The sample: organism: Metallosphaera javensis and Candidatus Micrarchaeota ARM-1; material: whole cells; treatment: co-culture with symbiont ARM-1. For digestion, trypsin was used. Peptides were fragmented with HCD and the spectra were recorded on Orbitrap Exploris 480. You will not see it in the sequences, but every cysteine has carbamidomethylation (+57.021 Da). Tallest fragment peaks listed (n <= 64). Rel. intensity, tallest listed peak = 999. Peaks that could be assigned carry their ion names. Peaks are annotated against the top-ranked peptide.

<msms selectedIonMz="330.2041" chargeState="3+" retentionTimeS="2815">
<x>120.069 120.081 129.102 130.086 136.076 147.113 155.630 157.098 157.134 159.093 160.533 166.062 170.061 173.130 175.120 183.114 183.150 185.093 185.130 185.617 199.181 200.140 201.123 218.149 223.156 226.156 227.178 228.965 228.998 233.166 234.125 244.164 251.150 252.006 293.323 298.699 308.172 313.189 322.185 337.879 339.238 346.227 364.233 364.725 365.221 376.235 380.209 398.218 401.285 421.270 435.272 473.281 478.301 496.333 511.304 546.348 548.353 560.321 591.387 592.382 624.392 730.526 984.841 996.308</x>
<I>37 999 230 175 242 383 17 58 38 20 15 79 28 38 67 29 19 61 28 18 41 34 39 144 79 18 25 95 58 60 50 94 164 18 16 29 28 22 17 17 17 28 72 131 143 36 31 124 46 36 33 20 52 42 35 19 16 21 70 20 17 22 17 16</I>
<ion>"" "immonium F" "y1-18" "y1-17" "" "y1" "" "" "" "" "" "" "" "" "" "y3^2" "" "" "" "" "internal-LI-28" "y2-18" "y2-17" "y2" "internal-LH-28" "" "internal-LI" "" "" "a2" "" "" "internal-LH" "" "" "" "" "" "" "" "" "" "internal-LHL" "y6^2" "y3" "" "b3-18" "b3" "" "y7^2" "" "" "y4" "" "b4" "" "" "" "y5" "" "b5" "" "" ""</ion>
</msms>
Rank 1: FLHLIFAK
Posterior probability: 99%
Alternatives: nothing close
PTMs: none; Formula: C51H77N11O9; Calculated mass: 987.5906 Da; Error: -0.1 ppm; Intensity explained: 66%; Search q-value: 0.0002; Observed mass: 987.590 Da; Residues the ladder does not order: none